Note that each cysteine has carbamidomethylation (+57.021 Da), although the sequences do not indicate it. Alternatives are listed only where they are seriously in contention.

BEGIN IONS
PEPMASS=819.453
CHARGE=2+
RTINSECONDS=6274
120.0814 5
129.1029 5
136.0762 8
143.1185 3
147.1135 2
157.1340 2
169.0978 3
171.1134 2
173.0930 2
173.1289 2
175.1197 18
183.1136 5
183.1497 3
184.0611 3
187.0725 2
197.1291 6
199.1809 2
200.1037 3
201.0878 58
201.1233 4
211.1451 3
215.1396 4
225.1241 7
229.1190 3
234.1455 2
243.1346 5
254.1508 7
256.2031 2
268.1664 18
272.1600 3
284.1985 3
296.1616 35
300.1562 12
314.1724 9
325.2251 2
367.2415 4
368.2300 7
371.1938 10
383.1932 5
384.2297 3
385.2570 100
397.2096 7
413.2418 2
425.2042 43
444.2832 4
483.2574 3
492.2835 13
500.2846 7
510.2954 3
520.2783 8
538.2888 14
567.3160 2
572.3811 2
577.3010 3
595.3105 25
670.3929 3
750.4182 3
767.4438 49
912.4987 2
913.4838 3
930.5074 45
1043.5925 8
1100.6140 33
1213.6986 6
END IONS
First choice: (pyro)-QIAELGIYPAVDPLR
Certainty: 99%
Other candidates: n/a
PTMs: cyclisation to pyroglutamate on the N-terminus
Molecular formula: C76H120N18O22
Monoisotopic mass: 1636.8825 Da
Intensity explained: 88%
Bonds covered: 11 of 14
Measured neutral mass: 1636.891 Da
Peak labels:
175.1197 y1
385.2570 y3
500.2846 y4
670.3929 y6
767.4438 y7
384.2297 y7++
930.5074 y8
1043.5925 y9
1100.6140 y10
1213.6986 y11
225.1241 b2
296.1616 b3
425.2042 b4
538.2888 b5
595.3105 b6
368.2300 y3-NH3
483.2574 y4-NH3
750.4182 y7-NH3
912.4987 y8-H2O
913.4838 y8-NH3
520.2783 b5-H2O
577.3010 b6-H2O
197.1291 a2
268.1664 a3
397.2096 a4
510.2954 a5
567.3160 a6
143.1185 internal LG-CO
169.0978 internal PA
171.1134 internal LG
173.0930 internal AE-CO
183.1497 internal PL-CO
201.0878 internal AE
211.1451 internal PL
215.1396 internal EL-CO
243.1346 internal EL
284.1985 internal LGI
300.1562 internal ELG
314.1724 internal IAE
371.1938 internal AELG
383.1932 internal PAVD
413.2418 internal ELGI
136.0762 imm. Y

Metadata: The study covers Candidatus Kuenenia stuttgartensis and Candidatus Brocadia sapporoensis. Experimental condition: material: enrichment culture biomass. The digesting enzyme was trypsin. Note that the data were acquired on Q Exactive with HCD fragmentation.